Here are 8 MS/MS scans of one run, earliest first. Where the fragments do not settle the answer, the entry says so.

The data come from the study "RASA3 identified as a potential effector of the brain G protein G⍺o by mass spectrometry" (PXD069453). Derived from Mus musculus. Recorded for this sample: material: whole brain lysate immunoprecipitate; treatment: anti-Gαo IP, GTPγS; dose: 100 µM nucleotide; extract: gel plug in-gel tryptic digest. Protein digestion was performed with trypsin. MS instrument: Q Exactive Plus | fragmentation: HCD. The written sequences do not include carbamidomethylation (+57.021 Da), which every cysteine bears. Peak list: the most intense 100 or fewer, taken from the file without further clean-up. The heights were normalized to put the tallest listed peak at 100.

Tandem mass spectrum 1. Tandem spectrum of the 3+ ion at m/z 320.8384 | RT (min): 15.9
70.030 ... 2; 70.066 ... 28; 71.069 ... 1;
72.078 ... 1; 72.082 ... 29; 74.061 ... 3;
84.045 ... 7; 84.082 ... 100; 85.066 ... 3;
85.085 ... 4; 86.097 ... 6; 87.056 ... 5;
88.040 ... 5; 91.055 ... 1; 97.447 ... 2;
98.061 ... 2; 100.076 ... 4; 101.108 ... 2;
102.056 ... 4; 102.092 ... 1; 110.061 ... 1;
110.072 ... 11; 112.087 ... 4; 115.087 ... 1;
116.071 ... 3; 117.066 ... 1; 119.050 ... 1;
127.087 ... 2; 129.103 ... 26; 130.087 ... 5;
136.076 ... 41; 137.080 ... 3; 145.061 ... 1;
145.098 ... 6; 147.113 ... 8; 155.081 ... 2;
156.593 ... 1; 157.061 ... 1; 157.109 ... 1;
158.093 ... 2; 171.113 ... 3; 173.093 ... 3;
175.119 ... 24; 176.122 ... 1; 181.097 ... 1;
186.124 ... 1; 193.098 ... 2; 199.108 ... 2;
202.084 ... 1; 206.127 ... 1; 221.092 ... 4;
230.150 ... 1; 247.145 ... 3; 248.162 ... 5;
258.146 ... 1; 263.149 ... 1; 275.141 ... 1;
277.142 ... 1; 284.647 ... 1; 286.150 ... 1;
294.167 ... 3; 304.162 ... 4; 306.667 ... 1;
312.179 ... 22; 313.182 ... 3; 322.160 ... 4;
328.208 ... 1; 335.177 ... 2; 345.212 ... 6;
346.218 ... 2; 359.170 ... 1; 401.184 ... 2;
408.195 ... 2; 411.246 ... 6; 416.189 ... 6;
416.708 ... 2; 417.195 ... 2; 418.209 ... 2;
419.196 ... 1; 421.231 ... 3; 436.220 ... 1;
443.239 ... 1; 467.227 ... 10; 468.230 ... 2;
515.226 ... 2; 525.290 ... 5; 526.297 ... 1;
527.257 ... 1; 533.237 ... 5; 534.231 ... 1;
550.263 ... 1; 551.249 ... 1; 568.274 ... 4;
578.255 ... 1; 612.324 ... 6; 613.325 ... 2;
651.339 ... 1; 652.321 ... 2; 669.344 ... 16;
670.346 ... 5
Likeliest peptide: KYGSNVHR
Estimated confidence: confident
Protein's organism: Mus musculus
Fragment annotation: y1 175.119; y2 312.179; y2 2+ 156.593; y3 411.246; y3 2+ 206.127; y4 525.290; y4 2+ 263.149; y5 612.324; y5 2+ 306.667; y6 669.344; y6 2+ 335.177; y7 2+ 416.708; b4 436.220; b5 550.263; y1-H2O 157.109; y1-NH3 158.093; y2-H2O 294.167; y6-H2O 651.339; y6-NH3 652.321; y7-NH3 2+ 408.195; b2-NH3 275.141; b4-H2O 418.209; b4-NH3 419.196; b5-NH3 533.237; a1 101.108; imm V 72.082; imm K-NH3 84.082; imm N 87.056; imm H 110.072; imm R-NH3 112.087; imm Y 136.076; imm K-NH3 13C 85.085; imm Y 13C 137.080; y1 13C 176.122; y2 13C 313.182; y4 13C 526.297; y5 13C 613.325; y6 13C 670.346

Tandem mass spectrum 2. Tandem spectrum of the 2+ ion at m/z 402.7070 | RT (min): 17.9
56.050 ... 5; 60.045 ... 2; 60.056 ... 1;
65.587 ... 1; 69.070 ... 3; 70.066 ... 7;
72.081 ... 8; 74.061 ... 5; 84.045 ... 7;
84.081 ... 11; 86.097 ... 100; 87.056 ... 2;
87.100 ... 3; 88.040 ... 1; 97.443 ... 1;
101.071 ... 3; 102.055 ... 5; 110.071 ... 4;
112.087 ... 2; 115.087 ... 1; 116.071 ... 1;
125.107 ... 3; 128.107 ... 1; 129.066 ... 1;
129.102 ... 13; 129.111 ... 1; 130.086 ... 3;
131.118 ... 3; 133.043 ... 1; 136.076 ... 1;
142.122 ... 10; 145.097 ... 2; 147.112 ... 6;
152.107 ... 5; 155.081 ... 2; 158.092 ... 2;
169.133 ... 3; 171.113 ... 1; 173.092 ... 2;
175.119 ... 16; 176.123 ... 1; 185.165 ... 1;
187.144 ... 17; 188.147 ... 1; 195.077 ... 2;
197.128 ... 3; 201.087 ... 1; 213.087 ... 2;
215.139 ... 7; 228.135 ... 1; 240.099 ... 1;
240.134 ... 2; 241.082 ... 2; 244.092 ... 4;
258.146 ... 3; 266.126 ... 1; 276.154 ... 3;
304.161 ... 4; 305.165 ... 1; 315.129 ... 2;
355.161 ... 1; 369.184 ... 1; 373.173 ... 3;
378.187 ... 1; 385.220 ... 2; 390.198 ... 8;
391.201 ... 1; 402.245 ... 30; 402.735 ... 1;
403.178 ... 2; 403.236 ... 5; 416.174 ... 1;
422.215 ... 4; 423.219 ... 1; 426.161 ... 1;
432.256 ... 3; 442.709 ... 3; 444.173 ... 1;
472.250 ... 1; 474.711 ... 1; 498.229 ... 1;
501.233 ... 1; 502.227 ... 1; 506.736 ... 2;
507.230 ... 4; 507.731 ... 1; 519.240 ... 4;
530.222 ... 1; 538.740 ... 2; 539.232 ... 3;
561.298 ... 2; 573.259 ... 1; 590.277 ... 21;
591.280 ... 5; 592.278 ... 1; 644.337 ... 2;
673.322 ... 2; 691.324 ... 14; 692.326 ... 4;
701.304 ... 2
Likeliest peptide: LTAENEK
Estimated confidence: confident
Fragment annotation: y1 147.112; y2 276.154; y3 390.198; y4 519.240; y5 590.277; y6 691.324; b2 215.139; y1-H2O 129.102; y1-NH3 130.086; y2-H2O 258.146; y3-NH3 373.173; y4-H2O 501.233; b2-H2O 197.128; a2 187.144; internal TA-CO 145.097; internal TA-H2O 155.081; internal TA 173.092; internal AE 201.087; internal EN 244.092; internal AEN 315.129; internal TAEN 416.174; internal AENE 444.173; imm T 74.061; imm E-H2O 84.045; imm K-NH3 84.081; imm L/I 86.097; imm N 87.056; imm E 102.055; imm L/I 13C 87.100; a2 13C 188.147; y3 13C 391.201; y5 13C 591.280; y5 13C2 592.278; y6 13C 692.326

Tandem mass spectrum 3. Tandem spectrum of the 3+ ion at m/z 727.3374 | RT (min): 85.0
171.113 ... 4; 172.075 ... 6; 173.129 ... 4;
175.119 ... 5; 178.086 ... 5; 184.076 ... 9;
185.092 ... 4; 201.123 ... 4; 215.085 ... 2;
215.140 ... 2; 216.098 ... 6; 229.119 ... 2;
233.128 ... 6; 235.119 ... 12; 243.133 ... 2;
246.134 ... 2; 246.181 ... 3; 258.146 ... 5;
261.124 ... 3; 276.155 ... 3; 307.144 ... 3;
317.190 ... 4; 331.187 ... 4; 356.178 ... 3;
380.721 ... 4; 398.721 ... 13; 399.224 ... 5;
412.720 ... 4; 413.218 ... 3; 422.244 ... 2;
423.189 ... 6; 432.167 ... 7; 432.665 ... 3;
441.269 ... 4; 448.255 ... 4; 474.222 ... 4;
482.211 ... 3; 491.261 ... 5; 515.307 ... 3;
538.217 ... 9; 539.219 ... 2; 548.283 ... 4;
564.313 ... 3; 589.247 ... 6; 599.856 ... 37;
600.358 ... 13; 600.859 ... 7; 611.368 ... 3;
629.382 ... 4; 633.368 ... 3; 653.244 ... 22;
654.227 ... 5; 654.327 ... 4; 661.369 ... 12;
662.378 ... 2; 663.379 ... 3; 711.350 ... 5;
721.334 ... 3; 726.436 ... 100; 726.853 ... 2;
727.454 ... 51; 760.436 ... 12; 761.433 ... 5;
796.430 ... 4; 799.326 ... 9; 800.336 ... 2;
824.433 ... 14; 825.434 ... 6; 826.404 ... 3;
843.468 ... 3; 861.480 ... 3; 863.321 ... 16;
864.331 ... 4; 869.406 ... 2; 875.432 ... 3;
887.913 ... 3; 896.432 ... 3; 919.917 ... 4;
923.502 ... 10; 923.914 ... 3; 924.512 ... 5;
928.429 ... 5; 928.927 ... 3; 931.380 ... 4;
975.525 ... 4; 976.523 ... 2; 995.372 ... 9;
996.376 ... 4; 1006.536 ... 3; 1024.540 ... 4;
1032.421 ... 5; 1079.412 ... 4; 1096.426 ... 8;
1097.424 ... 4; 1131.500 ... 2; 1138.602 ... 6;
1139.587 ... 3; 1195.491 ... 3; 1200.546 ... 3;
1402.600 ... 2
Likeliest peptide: HPSIETLDSPTGSHVEWCK
Estimated confidence: fairly confident
Protein's organism: Mus musculus
Fragment annotation: y2 307.144; y5 721.334; y10 1200.546; y12 1402.600; b2 235.119; b8-H2O 875.432; b17-H2O 2+ 928.429; b17-H2O 2+ 13C 928.927

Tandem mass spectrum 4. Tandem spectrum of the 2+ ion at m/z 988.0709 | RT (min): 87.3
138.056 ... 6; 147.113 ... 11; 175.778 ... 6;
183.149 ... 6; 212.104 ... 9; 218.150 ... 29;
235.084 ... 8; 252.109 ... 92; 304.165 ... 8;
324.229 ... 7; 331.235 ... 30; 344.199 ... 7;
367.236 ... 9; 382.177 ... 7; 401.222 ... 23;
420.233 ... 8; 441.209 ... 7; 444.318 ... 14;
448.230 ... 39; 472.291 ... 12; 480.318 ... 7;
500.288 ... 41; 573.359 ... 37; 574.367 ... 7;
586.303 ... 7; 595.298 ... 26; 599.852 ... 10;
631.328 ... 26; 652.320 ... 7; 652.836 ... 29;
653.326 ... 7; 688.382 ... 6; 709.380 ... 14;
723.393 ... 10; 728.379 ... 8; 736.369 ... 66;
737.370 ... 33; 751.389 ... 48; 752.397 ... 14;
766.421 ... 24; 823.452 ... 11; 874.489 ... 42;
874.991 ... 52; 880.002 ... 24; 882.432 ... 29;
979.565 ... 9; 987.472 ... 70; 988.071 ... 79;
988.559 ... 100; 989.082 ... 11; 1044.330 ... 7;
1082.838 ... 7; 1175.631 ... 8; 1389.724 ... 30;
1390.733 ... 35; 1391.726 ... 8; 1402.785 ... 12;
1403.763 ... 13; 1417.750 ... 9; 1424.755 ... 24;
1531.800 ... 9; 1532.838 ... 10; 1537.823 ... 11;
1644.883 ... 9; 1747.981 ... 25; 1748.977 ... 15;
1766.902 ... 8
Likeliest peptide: VKPLLNSIRHEDELLAK
Estimated confidence: confident
Protein's organism: Mus musculus
Fragment annotation: y1 147.113; y2 218.150; y3 331.235; y4 444.318; y5 573.359; y6 688.382; y12 1424.755; y13 1537.823; y15 1747.981; y15 2+ 874.489; b12 1402.785; b13 1531.800; b13 2+ 766.421; b14 1644.883; p-NH3 2+ 979.565; p 2+ 988.071; internal PLL 324.229; y5 13C 574.367; y15 2+ 13C 874.991; y15 13C 1748.977

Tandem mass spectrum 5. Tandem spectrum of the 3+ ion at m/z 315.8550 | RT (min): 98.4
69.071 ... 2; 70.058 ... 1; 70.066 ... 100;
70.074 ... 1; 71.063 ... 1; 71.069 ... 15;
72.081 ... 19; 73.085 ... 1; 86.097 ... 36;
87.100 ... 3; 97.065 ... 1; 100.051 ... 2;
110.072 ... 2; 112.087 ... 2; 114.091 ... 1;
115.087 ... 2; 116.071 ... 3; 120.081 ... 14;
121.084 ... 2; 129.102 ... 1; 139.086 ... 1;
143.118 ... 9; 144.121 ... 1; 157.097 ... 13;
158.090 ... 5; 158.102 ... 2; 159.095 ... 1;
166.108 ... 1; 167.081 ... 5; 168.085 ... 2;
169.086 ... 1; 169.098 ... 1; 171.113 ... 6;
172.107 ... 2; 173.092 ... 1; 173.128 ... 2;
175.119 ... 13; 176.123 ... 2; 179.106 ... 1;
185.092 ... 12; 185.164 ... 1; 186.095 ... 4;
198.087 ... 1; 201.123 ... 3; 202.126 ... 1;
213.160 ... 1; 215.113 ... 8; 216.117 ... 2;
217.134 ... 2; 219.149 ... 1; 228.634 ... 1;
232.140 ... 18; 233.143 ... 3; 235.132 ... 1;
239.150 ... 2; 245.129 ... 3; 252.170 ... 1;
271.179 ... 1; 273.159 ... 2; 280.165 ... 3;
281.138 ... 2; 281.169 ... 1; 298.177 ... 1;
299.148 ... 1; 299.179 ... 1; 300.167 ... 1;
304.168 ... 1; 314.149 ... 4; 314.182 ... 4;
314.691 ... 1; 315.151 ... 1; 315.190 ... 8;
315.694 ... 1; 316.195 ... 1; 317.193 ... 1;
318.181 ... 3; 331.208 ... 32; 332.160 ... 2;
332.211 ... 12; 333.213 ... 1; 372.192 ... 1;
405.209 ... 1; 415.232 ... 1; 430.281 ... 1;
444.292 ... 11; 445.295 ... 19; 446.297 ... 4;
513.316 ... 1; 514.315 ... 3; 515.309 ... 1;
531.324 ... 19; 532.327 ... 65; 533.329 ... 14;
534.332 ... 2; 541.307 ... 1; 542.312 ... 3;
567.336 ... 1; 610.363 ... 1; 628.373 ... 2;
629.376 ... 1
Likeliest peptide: LWKITER
Estimated confidence: tentative
Fragment annotation: y1 175.119; y3 405.209; b2 300.167; b4 2+ 271.179; y1-NH3 158.090; y5-H2O 628.373; imm L/I 86.097; imm R-NH3 112.087; imm L/I 13C 87.100; y1-NH3 13C 159.095; y1 13C 176.123; y5-H2O 13C 629.376

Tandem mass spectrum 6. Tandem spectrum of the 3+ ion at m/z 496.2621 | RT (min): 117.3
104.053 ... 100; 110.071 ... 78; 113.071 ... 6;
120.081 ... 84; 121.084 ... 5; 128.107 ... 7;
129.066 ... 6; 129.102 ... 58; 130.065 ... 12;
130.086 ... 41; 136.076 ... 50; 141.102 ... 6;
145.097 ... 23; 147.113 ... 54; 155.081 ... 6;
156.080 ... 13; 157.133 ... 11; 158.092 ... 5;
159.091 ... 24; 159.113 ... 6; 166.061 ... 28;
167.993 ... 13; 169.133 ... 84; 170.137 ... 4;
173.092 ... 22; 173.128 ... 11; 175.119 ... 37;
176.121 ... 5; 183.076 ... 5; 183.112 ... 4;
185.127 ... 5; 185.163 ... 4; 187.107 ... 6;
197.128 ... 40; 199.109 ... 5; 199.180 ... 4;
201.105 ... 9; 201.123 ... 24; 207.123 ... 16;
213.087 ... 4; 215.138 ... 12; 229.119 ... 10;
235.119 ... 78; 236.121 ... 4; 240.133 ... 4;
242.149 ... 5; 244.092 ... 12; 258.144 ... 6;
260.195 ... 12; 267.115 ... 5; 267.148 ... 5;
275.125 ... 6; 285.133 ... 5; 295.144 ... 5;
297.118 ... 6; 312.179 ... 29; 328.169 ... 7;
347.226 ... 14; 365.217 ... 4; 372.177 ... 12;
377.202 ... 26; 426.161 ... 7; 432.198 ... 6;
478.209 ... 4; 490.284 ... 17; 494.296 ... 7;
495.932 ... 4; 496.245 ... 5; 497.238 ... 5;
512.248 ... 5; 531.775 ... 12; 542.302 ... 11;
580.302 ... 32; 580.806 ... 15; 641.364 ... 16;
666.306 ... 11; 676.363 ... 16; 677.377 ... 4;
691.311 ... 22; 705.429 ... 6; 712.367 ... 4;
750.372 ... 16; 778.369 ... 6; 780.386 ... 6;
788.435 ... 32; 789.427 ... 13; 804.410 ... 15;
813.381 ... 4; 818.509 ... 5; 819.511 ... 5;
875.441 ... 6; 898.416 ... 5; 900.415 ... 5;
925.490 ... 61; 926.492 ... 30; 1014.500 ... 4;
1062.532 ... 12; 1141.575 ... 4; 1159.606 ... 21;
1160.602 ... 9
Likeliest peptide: MPVPHHFFFSLK
Estimated confidence: confident
Protein's organism: Mus musculus
Fragment annotation: y1 147.113; y2 260.195; y3 347.226; y4 494.296; y5 641.364; y6 788.435; y7 925.490; y8 1062.532; y8 2+ 531.775; y9 1159.606; y9 2+ 580.302; b3 328.169; y1-H2O 129.102; y1-NH3 130.086; y5-H2O 2+ 312.179; y9-H2O 1141.575; a2 201.105; internal PHH 372.177; internal HFF 432.198; internal PHHFFF 813.381; imm M 104.053; imm H 110.071; imm F 120.081; imm F 13C 121.084; y9 2+ 13C 580.806; y7 13C 926.492; y9 13C 1160.602

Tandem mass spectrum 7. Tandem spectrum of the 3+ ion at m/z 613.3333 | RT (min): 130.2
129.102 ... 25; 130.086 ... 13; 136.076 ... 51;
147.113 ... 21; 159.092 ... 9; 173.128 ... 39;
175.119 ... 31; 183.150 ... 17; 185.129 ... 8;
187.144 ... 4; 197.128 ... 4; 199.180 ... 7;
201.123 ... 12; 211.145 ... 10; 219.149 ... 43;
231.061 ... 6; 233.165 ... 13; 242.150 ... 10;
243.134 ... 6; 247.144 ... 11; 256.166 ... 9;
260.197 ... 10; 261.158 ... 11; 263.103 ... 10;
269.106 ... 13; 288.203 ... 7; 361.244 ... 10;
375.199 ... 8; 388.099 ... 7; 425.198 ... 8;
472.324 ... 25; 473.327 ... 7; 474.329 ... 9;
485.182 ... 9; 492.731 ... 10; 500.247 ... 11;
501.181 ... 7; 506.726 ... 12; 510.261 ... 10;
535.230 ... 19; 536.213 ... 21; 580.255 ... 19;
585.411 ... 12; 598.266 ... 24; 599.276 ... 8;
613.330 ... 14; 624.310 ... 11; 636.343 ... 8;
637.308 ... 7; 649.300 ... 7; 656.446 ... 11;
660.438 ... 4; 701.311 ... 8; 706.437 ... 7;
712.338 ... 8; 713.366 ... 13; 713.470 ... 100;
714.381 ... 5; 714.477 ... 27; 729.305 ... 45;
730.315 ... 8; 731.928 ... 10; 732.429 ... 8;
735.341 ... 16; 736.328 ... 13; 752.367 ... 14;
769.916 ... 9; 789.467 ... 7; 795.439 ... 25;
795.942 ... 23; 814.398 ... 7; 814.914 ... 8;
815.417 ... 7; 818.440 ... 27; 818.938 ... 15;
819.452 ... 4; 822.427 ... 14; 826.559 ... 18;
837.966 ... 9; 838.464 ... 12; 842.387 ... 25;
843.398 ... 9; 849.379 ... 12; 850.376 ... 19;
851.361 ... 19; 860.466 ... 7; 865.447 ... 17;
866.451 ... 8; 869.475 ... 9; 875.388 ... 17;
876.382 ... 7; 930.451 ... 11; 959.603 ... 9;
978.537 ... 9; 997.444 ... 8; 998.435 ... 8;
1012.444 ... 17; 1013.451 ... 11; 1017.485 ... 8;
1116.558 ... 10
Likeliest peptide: YPDIRDDHIGALLALR
Estimated confidence: confident
Protein's organism: Mus musculus
Fragment annotation: y1 175.119; y2 288.203; y4 472.324; y5 585.411; y6 656.446; y7 713.470; y8 826.559; y13 2+ 731.928; y15 2+ 837.966; b7 875.388; b8 1012.444; b8 2+ 506.726; internal IGA 242.150; internal DIRD 500.247; imm Y 136.076; y4 13C 473.327; y7 13C 714.477; y13 2+ 13C 732.429; y15 2+ 13C 838.464; b8 13C 1013.451

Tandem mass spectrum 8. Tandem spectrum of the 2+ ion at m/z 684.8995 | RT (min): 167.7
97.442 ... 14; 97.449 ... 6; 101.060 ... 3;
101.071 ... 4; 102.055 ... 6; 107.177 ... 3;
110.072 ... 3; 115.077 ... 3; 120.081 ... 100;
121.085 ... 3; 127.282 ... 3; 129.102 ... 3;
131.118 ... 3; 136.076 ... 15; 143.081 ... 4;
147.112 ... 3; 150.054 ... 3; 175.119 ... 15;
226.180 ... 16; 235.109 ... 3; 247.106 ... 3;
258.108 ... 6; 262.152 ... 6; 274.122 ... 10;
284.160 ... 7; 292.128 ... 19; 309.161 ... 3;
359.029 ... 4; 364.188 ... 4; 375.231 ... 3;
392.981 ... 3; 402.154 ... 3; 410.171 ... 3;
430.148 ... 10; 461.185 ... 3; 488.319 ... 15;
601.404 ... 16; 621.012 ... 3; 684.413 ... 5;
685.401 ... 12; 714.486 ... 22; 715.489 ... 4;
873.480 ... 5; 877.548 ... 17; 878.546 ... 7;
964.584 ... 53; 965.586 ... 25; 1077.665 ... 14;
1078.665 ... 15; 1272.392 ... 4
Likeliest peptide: SGFLSYLLLLSR
Estimated confidence: confident
Protein's organism: Mus musculus
Fragment annotation: y1 175.119; y2 262.152; y3 375.231; y4 488.319; y5 601.404; y6 714.486; y7 877.548; y8 964.584; y9 1077.665; b3 292.128; b3-H2O 274.122; internal LSY 364.188; imm F 120.081; imm Y 136.076; imm F 13C 121.085; y6 13C 715.489; y7 13C 878.546; y8 13C 965.586; y9 13C 1078.665